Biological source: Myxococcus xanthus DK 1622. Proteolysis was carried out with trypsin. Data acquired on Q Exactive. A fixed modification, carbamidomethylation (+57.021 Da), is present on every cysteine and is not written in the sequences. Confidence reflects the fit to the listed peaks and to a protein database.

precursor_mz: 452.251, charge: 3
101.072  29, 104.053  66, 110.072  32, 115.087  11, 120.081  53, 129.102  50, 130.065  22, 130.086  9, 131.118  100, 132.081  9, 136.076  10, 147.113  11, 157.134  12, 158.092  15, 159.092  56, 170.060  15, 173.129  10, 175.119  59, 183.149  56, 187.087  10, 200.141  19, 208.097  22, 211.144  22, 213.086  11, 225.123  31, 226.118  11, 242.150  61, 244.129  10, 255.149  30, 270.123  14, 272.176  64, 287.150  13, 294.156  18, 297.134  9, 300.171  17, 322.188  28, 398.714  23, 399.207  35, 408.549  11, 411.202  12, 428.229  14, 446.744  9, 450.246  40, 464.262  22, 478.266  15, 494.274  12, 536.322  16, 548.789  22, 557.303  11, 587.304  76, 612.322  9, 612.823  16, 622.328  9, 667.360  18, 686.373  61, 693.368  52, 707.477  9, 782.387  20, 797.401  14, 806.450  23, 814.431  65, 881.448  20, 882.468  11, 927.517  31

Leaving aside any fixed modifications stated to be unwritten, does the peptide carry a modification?
No, none.

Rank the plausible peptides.
1) LQWLQVHQFR (firm, 99%)

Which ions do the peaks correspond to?
y4 = 587.304, y6 = 814.431, int(WL-CO) = 272.176, b2 = 242.150, y5 = 686.373, y1 = 175.119, imm W = 159.092, imm F = 120.081, y3 = 450.246, y6-NH3 2+ = 399.207, imm H = 110.072, y7 = 927.517, b2-NH3 = 225.123, imm Q = 101.072, y2 = 322.188, y8-NH3 2+ = 548.789, y7 2+ = 464.262, y4 2+ = 294.156, int(WL) = 300.171, y9-NH3 2+ = 612.823, y1-NH3 = 158.092, y6-NH3 = 797.401, b3 = 428.229, b3-NH3 = 411.202, y8 2+ = 557.303

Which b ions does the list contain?
b2 and b3.

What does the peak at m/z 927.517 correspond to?
The ion observed at m/z 927.517 is y7. It represents the last 7 residues (LQVHQFR), charge 1+.